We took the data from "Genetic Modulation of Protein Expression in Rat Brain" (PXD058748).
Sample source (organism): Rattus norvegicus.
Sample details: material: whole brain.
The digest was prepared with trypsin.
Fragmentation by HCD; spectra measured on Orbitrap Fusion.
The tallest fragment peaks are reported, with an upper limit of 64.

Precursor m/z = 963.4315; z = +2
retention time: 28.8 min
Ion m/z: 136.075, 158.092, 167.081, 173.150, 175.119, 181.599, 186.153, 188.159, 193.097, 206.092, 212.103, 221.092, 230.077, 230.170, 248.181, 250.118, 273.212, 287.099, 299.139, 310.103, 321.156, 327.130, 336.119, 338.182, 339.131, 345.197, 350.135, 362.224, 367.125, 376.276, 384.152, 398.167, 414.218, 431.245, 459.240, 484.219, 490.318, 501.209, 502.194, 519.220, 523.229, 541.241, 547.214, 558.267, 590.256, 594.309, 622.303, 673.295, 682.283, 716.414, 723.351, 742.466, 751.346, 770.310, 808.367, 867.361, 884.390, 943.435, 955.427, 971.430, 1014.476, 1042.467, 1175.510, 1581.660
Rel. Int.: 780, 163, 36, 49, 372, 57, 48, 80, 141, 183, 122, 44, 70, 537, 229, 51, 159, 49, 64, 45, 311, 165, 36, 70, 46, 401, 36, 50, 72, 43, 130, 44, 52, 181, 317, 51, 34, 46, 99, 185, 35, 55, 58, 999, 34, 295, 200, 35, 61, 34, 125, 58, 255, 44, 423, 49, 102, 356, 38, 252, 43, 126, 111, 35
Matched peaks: 136.075 immonium Y, 158.092 y1-17, 175.119 y1, 193.097 int. GY-28, 212.103 int. PN, 221.092 int. GY, 230.077 int. ND, 230.170 whole tag, 287.099 int. NDG, 321.156 y2-17, 327.130 int. PND, 336.119 int. DGY, 338.182 y2, 345.197 b1, 350.135 int. YEG, 384.152 int. GYY, 398.167 int. APND, 431.245 a2, 459.240 b2, 484.219 y3-17, 541.241 y4-17, 547.214 int. PNDGY, 558.267 y4, 594.309 a3, 622.303 b3, 673.295 y5, 723.351 a4, 751.346 b4, 770.310 y6-17, 808.367 b5, 867.361 y7-17, 884.390 y7, 943.435 a6, 955.427 y8, 971.430 b6, 1014.476 a7, 1042.467 b7, 1175.510 y10, 1581.660 y13
Likeliest peptide: (tmt)-DNYEGYAPNDGYYR (99%)
Molecular formula: C83[13C]4H117N20[15N]O29
Theoretical neutral mass: 1924.8431 Da
Mass error: +2.8 ppm
Intensity explained: 80%
Bond coverage: 11 of 13
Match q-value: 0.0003
Protein: Synaptic vesicle glycoprotein 2B (Sv2b, Q63564)
Organism: Rattus norvegicus
Precursor neutral mass: 1924.848 Da
Order not fixed by the main ion series: P8-N9, G11-Y12